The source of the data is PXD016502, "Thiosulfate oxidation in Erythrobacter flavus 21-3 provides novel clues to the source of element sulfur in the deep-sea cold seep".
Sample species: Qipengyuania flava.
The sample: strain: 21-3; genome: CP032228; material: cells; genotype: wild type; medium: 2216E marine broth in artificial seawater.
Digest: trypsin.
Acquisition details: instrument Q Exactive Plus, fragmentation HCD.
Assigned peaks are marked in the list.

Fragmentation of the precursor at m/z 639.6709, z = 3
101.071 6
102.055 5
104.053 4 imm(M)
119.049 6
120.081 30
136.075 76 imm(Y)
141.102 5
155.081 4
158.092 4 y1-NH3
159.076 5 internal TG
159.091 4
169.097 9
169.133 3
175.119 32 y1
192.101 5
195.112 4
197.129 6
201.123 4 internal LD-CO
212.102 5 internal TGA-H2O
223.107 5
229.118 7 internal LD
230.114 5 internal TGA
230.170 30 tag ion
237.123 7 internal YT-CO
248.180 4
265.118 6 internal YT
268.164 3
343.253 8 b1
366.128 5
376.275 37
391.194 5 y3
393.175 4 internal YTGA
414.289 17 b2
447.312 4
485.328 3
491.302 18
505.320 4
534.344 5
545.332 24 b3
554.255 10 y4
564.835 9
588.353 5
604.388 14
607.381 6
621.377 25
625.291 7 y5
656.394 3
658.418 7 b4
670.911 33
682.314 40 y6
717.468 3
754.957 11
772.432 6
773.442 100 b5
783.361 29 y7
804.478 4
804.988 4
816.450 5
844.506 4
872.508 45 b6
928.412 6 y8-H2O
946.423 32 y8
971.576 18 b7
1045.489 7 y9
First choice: (+229.16)-LAMLDVVYTGAYTDR, probability 0.99
Chemical formula: C83[13C]4H138N19[15N]O26S
Calculated mass: 1915.9916 Da
Mass error: -0.4 ppm
Matched intensity: 64%
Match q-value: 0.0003
Precursor neutral mass: 1915.991 Da